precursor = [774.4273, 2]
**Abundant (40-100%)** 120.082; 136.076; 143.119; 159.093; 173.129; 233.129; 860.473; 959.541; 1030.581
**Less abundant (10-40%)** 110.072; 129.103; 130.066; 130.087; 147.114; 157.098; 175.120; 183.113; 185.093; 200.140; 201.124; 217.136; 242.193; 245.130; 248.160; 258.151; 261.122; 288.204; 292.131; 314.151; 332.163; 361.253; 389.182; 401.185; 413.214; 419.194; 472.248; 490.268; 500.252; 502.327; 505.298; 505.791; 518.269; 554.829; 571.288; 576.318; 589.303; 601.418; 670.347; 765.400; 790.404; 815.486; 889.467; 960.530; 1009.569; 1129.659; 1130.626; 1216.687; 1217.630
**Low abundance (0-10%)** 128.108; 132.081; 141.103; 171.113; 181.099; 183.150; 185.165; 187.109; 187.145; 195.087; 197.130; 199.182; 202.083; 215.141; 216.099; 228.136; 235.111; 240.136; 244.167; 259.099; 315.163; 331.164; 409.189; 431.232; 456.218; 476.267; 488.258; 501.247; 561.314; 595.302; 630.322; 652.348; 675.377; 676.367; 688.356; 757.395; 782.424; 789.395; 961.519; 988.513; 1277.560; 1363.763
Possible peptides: no confident match

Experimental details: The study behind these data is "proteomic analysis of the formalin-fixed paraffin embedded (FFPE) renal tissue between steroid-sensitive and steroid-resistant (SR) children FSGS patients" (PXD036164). Organism(s): Homo sapiens. Experimental condition: material: kidney biopsy, formalin-fixed paraffin-embedded; clinical group: focal segmental glomerulosclerosis (children). enzyme=trypsin. How were the spectra acquired? On Q Exactive HF, using HCD.